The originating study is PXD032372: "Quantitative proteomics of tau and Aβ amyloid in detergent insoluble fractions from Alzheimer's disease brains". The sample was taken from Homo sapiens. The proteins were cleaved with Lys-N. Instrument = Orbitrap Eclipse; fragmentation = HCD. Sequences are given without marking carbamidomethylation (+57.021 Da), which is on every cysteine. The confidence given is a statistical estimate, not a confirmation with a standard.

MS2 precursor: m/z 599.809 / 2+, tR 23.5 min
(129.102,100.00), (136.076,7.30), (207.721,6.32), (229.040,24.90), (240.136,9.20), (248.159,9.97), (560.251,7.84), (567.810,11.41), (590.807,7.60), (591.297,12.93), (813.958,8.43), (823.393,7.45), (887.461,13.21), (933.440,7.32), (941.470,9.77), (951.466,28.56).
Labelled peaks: y(2) +KT (248.16) | y(9) (941.47) | b(7) (823.39) | b(9) +GA (951.47) | b(2)-18 (240.14) | b(9)-64 (887.46) | b(9)-18 (933.44) | precursor-64^2 (567.81) | precursor-18^2 (590.81) | precursor-17^2 (591.30) | immonium Y (136.08)
Top hit: KEGVM(+15.99)YVGAKT (90%)
PTMs: oxidation on M5 | Elemental formula: C52H87N13O17S | Monoisotopic mass: 1197.6064 Da | Share of listed intensity explained: 46% | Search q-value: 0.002 | Protein: Gamma-synuclein (SNCG, O76070) | Residues: 34-44 | Taxon: Homo sapiens | Measured neutral mass: 1197.603 Da | Residues whose order the peaks leave open: K1-E2, G3-V7, G8-A9, K10-T11